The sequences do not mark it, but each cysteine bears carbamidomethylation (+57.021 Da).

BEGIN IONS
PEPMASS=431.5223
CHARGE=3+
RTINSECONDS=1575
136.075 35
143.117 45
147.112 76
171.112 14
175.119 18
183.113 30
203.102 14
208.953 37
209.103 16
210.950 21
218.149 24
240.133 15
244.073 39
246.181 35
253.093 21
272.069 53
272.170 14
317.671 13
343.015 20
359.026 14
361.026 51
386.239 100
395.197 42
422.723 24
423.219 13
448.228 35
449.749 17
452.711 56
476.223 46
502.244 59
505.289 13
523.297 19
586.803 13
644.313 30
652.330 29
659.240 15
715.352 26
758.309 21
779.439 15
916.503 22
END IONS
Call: ECVDHYNEVK (confident)
Mods: only the fixed ones
Chemical formula: C54H81N15O20S
Theoretical neutral mass: 1291.5503 Da
Mass error: -4.0 ppm
Share of listed intensity explained: 32%
Cleavages seen: 6 of 9
Observed mass: 1291.545 Da
Residues whose order the peaks leave open: E1-C2, Y6-E8
Assignments: [(136.075, "Y immonium"), (147.112, "y_1"), (246.181, "y_2"), (272.069, "b_2-H2O"), (395.197, "y_6++"), (452.711, "y_7++"), (502.244, "y_8++"), (652.330, "y_5")]

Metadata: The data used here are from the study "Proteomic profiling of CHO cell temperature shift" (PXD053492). Sample from Cricetulus griseus. Protease for the digest: trypsin. Tandem mass spectra were obtained on Orbitrap Eclipse by means of HCD fragmentation.